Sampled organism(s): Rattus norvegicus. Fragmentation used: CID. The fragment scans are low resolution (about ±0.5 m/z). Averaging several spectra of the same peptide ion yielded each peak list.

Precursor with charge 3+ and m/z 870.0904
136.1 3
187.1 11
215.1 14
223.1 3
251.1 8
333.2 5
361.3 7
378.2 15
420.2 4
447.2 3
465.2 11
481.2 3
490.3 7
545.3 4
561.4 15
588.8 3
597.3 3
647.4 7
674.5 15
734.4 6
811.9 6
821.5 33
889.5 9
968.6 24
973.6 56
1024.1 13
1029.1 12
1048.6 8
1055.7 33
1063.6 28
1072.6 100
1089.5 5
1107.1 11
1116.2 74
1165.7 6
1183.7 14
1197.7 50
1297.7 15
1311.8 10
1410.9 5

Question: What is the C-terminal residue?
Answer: Lysine (K)

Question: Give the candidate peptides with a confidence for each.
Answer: DVYSPTPAHDDVQQSFFLAETLK (very high)

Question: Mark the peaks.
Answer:
  136.1 immonium Y
  187.1 a2
  215.1 b2
  361.3 y3
  378.2 b3
  447.2 b4-H2O
  465.2 b4
  490.3 y4
  545.3 b5-NH3
  561.4 y5
  647.4 y11-H2O++
  674.5 y6
  821.5 y7
  889.5 y15++
  968.6 y8
  973.6 y17++
  1024.1 y18++
  1055.7 y9
  1063.6 y19-H2O++
  1072.6 y19++
  1107.1 y20-H2O++
  1116.2 y20++
  1165.7 y10-H2O
  1183.7 y10
  1197.7 y21++
  1297.7 b12
  1311.8 y11
  1410.9 y12

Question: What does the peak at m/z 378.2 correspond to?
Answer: The ion b3 gives the peak at m/z 378.2; it corresponds to the first 3 residues (DVY), charge 1+.

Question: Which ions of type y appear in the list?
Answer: y3, y4, y5, y6, y7, y8, y9, y10, y11, y12, y15, y17, y18, y19, y20 and y21.

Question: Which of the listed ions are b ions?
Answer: b2, b3, b4 and b12.